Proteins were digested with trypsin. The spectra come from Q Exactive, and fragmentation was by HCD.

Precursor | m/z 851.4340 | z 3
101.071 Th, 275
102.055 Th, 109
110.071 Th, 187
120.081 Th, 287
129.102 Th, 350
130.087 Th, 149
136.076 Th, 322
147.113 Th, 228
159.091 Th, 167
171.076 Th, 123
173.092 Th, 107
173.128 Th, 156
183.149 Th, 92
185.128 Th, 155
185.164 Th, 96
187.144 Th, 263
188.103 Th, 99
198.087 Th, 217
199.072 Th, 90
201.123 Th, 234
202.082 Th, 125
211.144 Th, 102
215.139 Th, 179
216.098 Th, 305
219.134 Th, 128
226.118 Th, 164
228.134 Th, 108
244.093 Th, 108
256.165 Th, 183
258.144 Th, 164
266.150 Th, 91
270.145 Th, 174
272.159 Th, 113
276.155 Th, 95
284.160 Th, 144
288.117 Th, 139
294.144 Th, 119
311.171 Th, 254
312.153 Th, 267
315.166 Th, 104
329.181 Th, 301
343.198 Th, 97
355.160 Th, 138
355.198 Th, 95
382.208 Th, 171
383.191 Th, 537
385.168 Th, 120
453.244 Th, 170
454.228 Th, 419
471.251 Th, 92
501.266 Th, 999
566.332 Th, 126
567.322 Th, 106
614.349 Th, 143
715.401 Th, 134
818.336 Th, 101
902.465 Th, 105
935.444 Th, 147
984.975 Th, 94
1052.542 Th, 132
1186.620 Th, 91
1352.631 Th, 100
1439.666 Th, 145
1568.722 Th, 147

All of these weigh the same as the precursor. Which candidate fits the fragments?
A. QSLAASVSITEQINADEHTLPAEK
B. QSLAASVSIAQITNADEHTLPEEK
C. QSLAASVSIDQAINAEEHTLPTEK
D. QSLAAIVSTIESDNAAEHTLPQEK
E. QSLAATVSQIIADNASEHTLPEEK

D, that is, QSLAAIVSTIESDNAAEHTLPQEK. The b and y ions that match come to 5 for A, 5 for B, 5 for C, 14 for D and 5 for E.

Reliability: 99%
Explained peaks: y4 at 501.27; b4-17 at 383.19; b5-17 at 454.23; y1-18 at 129.10; b2 at 216.10; b3 at 329.18; a1 at 101.07; b3-17 at 312.15; internal-TI-28 at 187.14; b3-18 at 311.17; internal-SL at 201.12; y1 at 147.11; b2-18 at 198.09; Imm-H at 110.07; internal-LAA at 256.17; internal-TI at 215.14; b4-18 at 382.21; b5-18 at 453.24; internal-PQ at 226.12; y2-18 at 258.14; internal-SL-28 at 173.13; internal-LA at 185.13; y1-17 at 130.09; y17^2+ at 935.44; y14 at 1568.72; y13 at 1439.67; y5 at 614.35; internal-PQE at 355.16; y6 at 715.40; y9 at 1052.54; b6-18 at 566.33; internal-SLA at 272.16; Imm-E at 102.06; internal-LP at 211.14; y12 at 1352.63; a2 at 188.10; internal-SLAA at 343.20; y2 at 276.16; y18^2+ at 984.98; internal-LP-28 at 183.15; b5 at 471.25; b2-17 at 199.07